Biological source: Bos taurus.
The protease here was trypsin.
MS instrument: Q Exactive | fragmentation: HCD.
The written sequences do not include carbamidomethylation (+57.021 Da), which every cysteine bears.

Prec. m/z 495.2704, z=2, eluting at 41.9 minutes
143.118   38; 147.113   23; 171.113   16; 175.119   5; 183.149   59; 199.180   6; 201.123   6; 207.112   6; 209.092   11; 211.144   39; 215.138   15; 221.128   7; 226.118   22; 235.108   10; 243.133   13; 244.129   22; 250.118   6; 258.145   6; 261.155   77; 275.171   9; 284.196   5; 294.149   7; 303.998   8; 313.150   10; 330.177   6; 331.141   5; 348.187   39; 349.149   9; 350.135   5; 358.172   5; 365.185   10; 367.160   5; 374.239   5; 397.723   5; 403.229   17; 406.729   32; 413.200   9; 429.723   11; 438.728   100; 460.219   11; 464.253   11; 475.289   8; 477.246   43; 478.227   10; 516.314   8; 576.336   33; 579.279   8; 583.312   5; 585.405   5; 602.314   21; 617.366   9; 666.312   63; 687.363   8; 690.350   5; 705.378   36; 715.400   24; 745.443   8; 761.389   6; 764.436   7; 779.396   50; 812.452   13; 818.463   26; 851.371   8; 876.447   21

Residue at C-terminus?
That is lysine (K).

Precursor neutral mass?
988.526 Da, calculated as (m/z − 1.00728) × 2.

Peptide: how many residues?
Residues: 9.

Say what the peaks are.
y8^2+ 438.73 | y6 666.31 | a2 183.15 | y7 779.40 | b2 211.14 | y8-CH4SO^2+ 406.73 | y7-CH4SO 715.40 | y1 147.11 | y8 876.45 | y6-CH4SO 602.31 | y8-CH4SO 812.45 | y4 464.25 | y8-H2O^2+ 429.72 | y3 365.19 | int. PLSD 413.20 | y5 579.28 | y2 294.15 | y7-H2O 761.39 | int. PLSDVA 583.31

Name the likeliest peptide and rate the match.
LPLSDVAM[Oxidation]K
Reliability: near certain
Another precursor seems to contribute: GLLETTVQK/2 at m/z 494.79, with b2 171.11 | y2 275.17 | b3 284.20 | y3 374.24 | y4 475.29 | y5 576.34 | y6 705.38 | y7 818.46